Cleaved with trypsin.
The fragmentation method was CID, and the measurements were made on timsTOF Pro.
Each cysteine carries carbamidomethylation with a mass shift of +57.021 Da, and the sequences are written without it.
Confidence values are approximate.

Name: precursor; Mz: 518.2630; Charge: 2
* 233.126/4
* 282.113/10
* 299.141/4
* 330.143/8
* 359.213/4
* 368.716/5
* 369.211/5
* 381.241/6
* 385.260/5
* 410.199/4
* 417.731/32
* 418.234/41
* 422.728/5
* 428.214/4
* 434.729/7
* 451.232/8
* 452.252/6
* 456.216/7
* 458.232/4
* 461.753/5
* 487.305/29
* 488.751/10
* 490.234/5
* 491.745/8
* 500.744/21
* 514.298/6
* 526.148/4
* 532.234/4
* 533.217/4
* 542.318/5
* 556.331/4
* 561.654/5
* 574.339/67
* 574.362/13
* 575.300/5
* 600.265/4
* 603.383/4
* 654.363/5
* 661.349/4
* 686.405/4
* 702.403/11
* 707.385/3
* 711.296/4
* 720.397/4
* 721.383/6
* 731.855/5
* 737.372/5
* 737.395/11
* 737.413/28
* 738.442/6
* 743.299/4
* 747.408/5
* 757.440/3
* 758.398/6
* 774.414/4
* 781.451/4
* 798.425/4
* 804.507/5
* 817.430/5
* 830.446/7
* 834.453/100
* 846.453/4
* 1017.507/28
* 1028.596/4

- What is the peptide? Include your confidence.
  NSPYSSKPR
Match confidence: strong

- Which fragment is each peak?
  834.453 is y7, 574.339 is y5, 417.731 is y7^2, 487.305 is y4, 737.395 is y6, 282.113 is b3-NH3, 817.430 is y7-NH3, 369.211 is y6^2, 299.141 is b3, 556.331 is y5-H2O

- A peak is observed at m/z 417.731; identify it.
  Ion y7^2 is the peak at m/z 417.731: the last 7 residues (PYSSKPR), charge 2+.